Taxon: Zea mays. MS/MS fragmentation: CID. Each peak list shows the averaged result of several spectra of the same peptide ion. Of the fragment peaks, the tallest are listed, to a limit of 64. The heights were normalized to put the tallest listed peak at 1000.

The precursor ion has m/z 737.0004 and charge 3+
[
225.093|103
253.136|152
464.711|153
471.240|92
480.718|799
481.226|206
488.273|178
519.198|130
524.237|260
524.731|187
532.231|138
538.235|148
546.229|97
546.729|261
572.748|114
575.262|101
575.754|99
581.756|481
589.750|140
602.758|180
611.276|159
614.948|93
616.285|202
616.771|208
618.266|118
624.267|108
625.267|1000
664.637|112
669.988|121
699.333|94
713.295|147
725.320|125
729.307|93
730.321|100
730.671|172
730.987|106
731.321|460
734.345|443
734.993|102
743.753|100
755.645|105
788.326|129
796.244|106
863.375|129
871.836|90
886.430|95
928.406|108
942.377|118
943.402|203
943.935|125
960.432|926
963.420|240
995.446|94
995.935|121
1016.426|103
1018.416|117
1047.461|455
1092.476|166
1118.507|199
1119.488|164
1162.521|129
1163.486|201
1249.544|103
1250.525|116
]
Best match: GYSHKPEEYASPEDMANGVK [90%]
Molecular formula: C95H141N25O34S; Monoisotopic mass: 2207.9793 Da
Assigned peaks:
- internal SH, 225.093
- b8(2+), 464.711
- y5-NH3, 471.240
- y9(2+), 480.718
- y9(2+) iso1, 481.226
- y5, 488.273
- internal PEEY, 519.198
- y10(2+), 524.237
- y10(2+) iso1, 524.731
- b9(2+), 546.229
- b10-H2O(2+), 572.748
- b10(2+), 581.756
- b11-H2O(2+), 616.285
- b11-NH3(2+), 616.771
- b11(2+), 625.267
- b13-H2O(2+), 729.307
- prec-H2O(3+), 730.987
- prec-NH3(3+), 731.321
- y7, 734.345
- y8, 863.375
- b8, 928.406
- y9-NH3, 943.402
- y9, 960.432
- y10, 1047.461
- y11, 1118.507
- b10, 1162.521
- b11, 1249.544